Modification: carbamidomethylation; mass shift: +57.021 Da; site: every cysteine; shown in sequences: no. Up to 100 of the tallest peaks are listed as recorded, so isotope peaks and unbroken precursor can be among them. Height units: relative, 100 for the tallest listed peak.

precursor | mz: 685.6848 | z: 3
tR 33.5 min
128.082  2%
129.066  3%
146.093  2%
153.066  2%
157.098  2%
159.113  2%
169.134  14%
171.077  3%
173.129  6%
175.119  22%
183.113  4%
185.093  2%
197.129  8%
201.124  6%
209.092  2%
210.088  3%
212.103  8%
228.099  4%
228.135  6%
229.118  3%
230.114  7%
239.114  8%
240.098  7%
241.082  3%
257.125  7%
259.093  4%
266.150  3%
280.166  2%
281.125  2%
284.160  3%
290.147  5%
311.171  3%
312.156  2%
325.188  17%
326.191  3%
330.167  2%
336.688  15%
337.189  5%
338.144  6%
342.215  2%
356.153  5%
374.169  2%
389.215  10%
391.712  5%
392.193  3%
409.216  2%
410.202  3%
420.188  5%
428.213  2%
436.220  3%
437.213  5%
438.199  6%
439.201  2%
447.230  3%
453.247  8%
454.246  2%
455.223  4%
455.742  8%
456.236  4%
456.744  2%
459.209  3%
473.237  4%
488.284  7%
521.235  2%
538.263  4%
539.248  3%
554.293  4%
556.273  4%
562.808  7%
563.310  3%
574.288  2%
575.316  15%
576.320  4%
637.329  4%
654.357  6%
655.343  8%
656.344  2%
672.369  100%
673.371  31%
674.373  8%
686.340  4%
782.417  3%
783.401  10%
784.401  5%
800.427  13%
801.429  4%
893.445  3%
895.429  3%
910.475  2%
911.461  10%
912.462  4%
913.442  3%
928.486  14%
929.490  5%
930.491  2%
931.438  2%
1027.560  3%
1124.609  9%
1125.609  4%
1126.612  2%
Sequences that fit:
* GSTQVTVEEPVQQPSVVDR | 0.99
Modifications: none; Formula: C86H143N25O33; Calculated monoisotopic mass: 2054.0280 Da; Explained intensity: 82%; Backbone bonds with an ion: 13 of 18; Protein match: Perilipin-3 (PLIN3, O60664); Location: 10-28; Organism: Homo sapiens; Precursor neutral mass: 2054.033 Da; Order taken from the database: G1-Q4, V7-E9
Fragment matches: y1 (175.119); y2 (290.147); y3 (389.215); y4 (488.284); y5 (575.316); y6 (672.369); y6++ (336.688); y7 (800.427); y8 (928.486); y9 (1027.560); y10 (1124.609); y10++ (562.808); b4 (374.169); b5 (473.237); b6 (574.288); b9 (931.438); y6-H2O (654.357); y7-H2O (782.417); y7-NH3 (783.401); y7-H2O++ (391.712); y8-H2O (910.475); y8-NH3 (911.461); y8-H2O++ (455.742); y8-NH3++ (456.236); y10-NH3++ (554.293); b3-H2O (228.099); b5-H2O (455.223); b6-H2O (556.273); b7-H2O (655.343); int(PS-CO) (157.098); int(PV-CO) (169.134); int(VT-CO) (173.129); int(VT-H2O) (183.113); int(PS) (185.093); int(PV) (197.129); int(VT) (201.124); int(TQ-H2O) (212.103); int(QV) (228.135); int(VE) (229.118); int(TQ) (230.114); int(EE-H2O) (241.082); int(QQ) (257.125); int(EE) (259.093); int(PSV-H2O) (266.150); int(PSV) (284.160); int(TVE-H2O) (312.156); int(PVQ) (325.188); int(TVE) (330.167); int(PVQQ) (453.247); int(TVEE) (459.209); int(PVQQPS) (637.329); int(PVQ) M+1 (326.191); y6++ M+1 (337.189); int(PVQQ) M+1 (454.246); y10++ M+1 (563.310); y5 M+1 (576.320); b7-H2O M+1 (656.344); y6 M+1 (673.371); y6 M+2 (674.373); y7-NH3 M+1 (784.401); y7 M+1 (801.429); y8-NH3 M+1 (912.462); y8 M+1 (929.490); y8 M+2 (930.491); y10 M+1 (1125.609); y10 M+2 (1126.612)

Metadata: The biological material was derived from Homo sapiens. Fragmentation used: HCD.